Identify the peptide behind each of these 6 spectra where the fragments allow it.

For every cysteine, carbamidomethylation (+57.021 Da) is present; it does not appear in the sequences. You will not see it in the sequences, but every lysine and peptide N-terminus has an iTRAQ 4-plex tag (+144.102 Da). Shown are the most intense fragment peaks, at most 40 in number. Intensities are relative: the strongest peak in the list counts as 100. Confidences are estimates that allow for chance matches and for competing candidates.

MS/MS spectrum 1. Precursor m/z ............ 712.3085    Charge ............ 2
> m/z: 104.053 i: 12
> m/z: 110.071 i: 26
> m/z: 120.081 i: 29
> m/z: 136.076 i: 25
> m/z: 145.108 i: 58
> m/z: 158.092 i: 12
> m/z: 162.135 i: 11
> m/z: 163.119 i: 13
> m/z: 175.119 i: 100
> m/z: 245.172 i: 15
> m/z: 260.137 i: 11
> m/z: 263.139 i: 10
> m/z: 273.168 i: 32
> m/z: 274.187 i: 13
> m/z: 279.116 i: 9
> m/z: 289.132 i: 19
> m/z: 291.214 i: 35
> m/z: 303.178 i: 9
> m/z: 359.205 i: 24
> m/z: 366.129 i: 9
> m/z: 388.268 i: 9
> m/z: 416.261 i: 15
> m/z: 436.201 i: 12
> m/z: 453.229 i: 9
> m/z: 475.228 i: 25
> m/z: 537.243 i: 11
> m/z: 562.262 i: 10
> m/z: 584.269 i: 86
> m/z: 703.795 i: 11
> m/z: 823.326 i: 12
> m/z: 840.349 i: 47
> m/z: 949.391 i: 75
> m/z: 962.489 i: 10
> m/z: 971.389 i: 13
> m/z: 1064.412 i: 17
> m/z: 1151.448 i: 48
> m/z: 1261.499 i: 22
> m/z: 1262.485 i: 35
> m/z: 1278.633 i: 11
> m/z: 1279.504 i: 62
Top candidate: QSN(+0.98)SYDMFMR
Confidence: confident, 99%
Other possibilities: none in contention
Elemental formula: C57[13C]3H90N15[15N]O20S2 | Monoisotopic mass: 1422.6030 Da | Share of listed intensity explained: 68%
Ions assigned: 175.119 is y1, 453.229 is y3, 584.269 is y4, 949.391 is y7, 1064.412 is y8, 1151.448 is y9, 273.168 is b1, 475.228 is b3, 562.262 is b4, 840.349 is b6, 971.389 is b7, 158.092 is y1-NH3, 289.132 is y2-NH3, 436.201 is y3-NH3, 823.326 is b6-NH3, 245.172 is a1, 703.795 is p-NH3++, 279.116 is MF internal, 366.129 is N(+0.98)SY internal, 104.053 is immonium M, 120.081 is immonium F, 136.076 is immonium Y, 145.108 is whole tag

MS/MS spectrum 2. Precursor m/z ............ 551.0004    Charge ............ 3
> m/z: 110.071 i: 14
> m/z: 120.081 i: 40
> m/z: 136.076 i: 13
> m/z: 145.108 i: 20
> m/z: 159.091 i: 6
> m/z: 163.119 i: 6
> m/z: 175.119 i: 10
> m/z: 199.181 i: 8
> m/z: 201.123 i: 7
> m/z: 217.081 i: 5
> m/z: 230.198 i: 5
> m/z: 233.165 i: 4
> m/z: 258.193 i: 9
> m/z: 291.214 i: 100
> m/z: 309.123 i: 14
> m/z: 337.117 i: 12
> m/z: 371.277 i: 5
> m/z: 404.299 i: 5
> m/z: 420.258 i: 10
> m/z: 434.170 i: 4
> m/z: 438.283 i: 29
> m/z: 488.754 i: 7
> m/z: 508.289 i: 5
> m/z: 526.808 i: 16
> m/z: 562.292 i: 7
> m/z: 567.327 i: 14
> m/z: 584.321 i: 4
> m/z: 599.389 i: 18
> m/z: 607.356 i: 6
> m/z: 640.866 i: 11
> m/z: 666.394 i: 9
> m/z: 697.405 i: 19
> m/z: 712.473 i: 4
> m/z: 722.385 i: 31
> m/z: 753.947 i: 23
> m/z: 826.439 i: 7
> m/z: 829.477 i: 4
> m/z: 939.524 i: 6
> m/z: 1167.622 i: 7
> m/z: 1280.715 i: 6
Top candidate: IILDLISESPIK plus a sodium ion in place of a proton (+21.982 Da), site not determined
Confidence: probable, 90%
Other possibilities: none in contention
Ions assigned: 291.214 is y1, 404.299 is y2, 826.439 is y6, 939.524 is y7, 526.808 is y8++, 584.321 is y9++, 1280.715 is y10, 640.866 is y10++, 697.405 is y11++, 258.193 is b1, 371.277 is b2, 599.389 is b4, 712.473 is b5, 722.385 is y5-NH3, 230.198 is a1, 201.123 is IS internal, 145.108 is whole tag

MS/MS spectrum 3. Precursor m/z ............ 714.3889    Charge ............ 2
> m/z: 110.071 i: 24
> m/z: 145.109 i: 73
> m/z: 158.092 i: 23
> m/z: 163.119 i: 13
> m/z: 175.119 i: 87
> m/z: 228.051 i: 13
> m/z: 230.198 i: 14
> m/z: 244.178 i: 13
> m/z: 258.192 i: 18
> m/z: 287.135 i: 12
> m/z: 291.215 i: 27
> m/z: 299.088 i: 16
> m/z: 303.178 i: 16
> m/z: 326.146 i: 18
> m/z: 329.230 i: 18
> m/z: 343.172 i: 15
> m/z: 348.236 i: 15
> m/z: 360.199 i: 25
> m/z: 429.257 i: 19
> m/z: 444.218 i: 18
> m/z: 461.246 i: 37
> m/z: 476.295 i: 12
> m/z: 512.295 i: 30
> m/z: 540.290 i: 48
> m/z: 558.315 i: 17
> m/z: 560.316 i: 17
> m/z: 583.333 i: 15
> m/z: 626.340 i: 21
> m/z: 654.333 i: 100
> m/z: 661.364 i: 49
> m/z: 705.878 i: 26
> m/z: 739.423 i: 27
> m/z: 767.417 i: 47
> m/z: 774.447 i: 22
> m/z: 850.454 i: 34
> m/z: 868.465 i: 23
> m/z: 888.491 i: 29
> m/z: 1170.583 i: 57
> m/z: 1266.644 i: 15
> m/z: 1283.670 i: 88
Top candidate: ID(-18.01)GQNLTVTGQR
Confidence: probable, 85%
Other possibilities: none in contention
Elemental formula: C57[13C]3H102N19[15N]O20 | Monoisotopic mass: 1426.7650 Da | Share of listed intensity explained: 73%
Ions assigned: 175.119 is y1, 303.178 is y2, 360.199 is y3, 461.246 is y4, 560.316 is y5, 661.364 is y6, 774.447 is y7, 888.491 is y8, 1170.583 is y11, 258.192 is b1, 540.290 is b4, 654.333 is b5, 767.417 is b6, 868.465 is b7, 158.092 is y1-NH3, 343.172 is y3-NH3, 444.218 is y4-NH3, 850.454 is b7-H2O, 230.198 is a1, 512.295 is a4, 626.340 is a5, 739.423 is a6, 705.878 is p-NH3++, 287.135 is TGQ internal, 145.109 is whole tag

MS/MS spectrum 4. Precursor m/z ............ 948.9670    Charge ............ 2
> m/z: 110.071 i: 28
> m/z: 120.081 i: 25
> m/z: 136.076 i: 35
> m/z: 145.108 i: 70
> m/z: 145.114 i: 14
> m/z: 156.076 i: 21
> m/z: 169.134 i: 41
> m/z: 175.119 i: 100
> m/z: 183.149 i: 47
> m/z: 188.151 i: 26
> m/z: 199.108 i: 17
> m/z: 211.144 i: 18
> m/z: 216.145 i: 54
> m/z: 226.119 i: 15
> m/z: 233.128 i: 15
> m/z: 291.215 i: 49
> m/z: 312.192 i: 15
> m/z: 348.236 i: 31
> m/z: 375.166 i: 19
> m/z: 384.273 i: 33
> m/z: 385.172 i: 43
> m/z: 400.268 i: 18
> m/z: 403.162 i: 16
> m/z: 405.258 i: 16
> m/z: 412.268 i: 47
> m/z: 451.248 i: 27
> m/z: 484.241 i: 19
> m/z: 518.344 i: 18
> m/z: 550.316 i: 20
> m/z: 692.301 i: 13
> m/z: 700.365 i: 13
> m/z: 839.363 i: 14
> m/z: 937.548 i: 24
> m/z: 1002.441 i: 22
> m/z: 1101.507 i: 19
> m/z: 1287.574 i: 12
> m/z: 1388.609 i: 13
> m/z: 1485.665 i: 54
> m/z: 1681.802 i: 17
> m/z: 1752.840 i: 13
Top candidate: APVPTGEVYFAD(-18.01)SFDR
Confidence: unlikely, 30%
Other possibilities: APVPTGEVYFADSFD(-18.01)R, unlikely, 30%; APVPTGEVYFADS(-18.01)FDR, unlikely, 25%
Ions assigned (first sequence): 175.119 is y1, 692.301 is y6, 839.363 is y7, 1002.441 is y8, 1101.507 is y9, 1287.574 is y11, 1388.609 is y12, 1485.665 is y13, 1681.802 is y15, 216.145 is b1, 412.268 is b3, 188.151 is a1, 384.273 is a3, 199.108 is PT internal, 385.172 is PTGE internal, 403.162 is FAD(-18.01)S internal, 484.241 is PTGEV internal, 120.081 is immonium F, 136.076 is immonium Y, 145.108 is whole tag

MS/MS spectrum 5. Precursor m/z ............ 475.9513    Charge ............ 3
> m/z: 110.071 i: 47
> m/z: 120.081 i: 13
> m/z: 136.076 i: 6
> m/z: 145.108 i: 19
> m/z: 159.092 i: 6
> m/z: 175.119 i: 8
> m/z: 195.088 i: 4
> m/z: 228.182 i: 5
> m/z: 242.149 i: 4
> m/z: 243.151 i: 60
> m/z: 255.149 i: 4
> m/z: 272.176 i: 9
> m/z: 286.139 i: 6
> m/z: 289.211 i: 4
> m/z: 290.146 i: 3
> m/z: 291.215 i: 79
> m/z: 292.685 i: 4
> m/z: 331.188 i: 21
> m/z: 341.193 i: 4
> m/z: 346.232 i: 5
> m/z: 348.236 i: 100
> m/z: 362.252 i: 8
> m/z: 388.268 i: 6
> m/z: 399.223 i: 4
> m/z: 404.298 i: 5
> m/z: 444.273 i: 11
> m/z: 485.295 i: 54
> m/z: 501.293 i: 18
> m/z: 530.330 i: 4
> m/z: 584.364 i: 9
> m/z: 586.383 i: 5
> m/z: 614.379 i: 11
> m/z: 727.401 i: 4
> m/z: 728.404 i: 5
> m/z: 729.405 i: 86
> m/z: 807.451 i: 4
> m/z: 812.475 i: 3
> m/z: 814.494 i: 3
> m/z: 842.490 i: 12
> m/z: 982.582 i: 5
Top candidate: WIGLDLVHGK
Confidence: confident, 99%
Other possibilities: none in contention
Elemental formula: C62[13C]6H108N16[15N]2O15 | Monoisotopic mass: 1424.8384 Da | Share of listed intensity explained: 85%
Ions assigned: 291.215 is y1, 348.236 is y2, 485.295 is y3, 243.151 is y3++, 584.364 is y4, 292.685 is y4++, 812.475 is y6, 982.582 is y8, 331.188 is b1, 444.273 is b2, 501.293 is b3, 614.379 is b4, 729.405 is b5, 842.490 is b6, 586.383 is a4, 814.494 is a6, 195.088 is HG internal, 286.139 is GLD internal, 399.223 is IGLD internal, 110.071 is immonium H, 159.092 is immonium W, 145.108 is whole tag

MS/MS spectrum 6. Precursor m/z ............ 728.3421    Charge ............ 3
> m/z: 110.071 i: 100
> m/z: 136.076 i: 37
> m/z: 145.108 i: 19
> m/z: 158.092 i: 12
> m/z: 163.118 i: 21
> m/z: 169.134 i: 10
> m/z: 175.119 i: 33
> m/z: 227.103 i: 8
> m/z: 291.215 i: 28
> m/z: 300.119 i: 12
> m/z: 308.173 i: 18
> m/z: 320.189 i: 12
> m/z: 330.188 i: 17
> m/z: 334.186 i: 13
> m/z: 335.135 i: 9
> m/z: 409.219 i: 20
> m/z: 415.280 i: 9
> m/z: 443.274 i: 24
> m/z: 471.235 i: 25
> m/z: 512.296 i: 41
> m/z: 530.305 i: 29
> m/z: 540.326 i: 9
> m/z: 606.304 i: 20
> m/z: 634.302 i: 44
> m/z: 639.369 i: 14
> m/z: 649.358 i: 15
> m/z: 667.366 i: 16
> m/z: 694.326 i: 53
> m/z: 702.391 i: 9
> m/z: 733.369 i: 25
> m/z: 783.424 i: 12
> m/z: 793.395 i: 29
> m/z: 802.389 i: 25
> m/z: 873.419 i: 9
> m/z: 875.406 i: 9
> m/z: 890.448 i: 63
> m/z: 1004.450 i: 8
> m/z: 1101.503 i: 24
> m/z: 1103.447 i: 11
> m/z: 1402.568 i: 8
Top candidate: GQLSHIPSDCSANFDFSR isolated at M+1
Confidence: probable, 90%
Other possibilities: none in contention
Elemental formula: C90[13C]3H140N27[15N]O31S | Monoisotopic mass: 2181.0031 Da | Share of listed intensity explained: 44%
Ions assigned: 175.119 is y1, 409.219 is y3, 1103.447 is y9, 1402.568 is y12, 330.188 is b2, 443.274 is b3, 530.305 is b4, 667.366 is b5, 334.186 is b5++, 1004.450 is b17++, 158.092 is y1-NH3, 512.296 is b4-H2O, 649.358 is b5-H2O, 415.280 is a3, 639.369 is a5, 300.119 is PSD internal, 110.071 is immonium H, 145.108 is whole tag

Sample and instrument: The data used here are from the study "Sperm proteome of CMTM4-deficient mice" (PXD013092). Derived from Mus musculus. Protein cleavage by trypsin. Instrument used: Q Exactive.